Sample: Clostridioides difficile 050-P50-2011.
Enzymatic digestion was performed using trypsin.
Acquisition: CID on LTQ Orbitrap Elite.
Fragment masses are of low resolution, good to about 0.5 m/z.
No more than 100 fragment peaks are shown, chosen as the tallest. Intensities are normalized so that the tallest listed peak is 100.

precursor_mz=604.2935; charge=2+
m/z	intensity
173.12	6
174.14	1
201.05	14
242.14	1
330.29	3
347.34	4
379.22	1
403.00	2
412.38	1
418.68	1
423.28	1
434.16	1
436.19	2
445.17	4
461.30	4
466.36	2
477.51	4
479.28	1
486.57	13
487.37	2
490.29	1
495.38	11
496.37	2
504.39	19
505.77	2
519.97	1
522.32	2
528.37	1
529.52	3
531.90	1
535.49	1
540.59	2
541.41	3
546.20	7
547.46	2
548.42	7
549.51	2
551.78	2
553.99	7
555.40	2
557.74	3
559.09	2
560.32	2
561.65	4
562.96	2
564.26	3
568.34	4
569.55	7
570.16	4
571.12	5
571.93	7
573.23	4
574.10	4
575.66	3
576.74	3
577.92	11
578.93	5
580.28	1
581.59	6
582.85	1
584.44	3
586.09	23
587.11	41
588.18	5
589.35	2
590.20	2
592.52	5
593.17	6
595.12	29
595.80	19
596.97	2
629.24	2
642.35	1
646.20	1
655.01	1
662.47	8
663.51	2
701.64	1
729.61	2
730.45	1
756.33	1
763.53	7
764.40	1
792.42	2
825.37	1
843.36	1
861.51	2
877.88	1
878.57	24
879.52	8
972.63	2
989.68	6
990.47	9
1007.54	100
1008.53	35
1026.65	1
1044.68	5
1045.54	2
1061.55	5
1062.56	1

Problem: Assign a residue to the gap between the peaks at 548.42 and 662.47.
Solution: Measured gap 114.05 versus residue mass 114.04: a match to asparagine (N).

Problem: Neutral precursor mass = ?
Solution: That works out to 1206.572 Da: (m/z − 1.00728) × 2.

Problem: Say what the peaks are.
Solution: {"y9": 1007.54, "y9 13C": 1008.53, "precursor-H2O(2+)": 595.12, "y8": 878.57, "y9(2+)": 504.39, "b2": 201.05, "y9-H2O(2+)": 495.38, "y9-NH3": 990.47, "y8 13C": 879.52, "y6": 662.47, "y10(2+)": 553.99, "b5": 546.20, "y5": 548.42, "y7": 763.53, "b10": 1061.55, "y3": 347.34, "b4": 445.17, "y4": 461.30, "y6 13C": 663.51, "y5 13C": 549.51, "b10 13C": 1062.56, "y7 13C": 764.40}

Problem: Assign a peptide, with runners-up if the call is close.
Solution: TVEDTNSNSIK
Match probability: 0.99

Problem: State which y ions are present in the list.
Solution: y3, y4, y5, y6, y7, y8, y9 and y10.

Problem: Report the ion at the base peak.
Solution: Identity of m/z 1007.54: y9 - the last 9 residues (EDTNSNSIK), charge 1+.

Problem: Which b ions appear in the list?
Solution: b2, b4, b5 and b10.

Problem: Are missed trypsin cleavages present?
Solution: There are none.